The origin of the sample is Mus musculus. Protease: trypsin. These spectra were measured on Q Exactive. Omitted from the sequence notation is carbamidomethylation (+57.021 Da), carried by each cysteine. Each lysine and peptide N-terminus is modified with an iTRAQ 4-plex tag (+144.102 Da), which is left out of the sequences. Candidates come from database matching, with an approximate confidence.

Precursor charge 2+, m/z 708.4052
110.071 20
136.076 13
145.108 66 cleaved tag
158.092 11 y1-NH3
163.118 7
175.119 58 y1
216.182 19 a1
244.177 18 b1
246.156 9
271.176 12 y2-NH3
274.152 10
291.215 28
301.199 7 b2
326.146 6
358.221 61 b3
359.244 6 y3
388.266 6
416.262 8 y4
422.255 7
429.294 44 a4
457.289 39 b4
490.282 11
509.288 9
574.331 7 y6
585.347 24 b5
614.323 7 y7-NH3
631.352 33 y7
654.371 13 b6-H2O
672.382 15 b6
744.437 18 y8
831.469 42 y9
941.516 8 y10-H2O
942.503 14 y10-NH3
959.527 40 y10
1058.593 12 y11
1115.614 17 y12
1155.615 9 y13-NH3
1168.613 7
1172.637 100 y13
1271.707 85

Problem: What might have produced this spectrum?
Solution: VGGVQSLGGTGALR 0.99

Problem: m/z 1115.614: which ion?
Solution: At m/z 1115.614: y12, corresponding to the last 12 residues (GVQSLGGTGALR), charge 1+.

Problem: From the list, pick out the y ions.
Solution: y1, y3, y4, y6, y7, y8, y9, y10, y11, y12 and y13.

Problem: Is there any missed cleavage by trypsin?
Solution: No missed sites.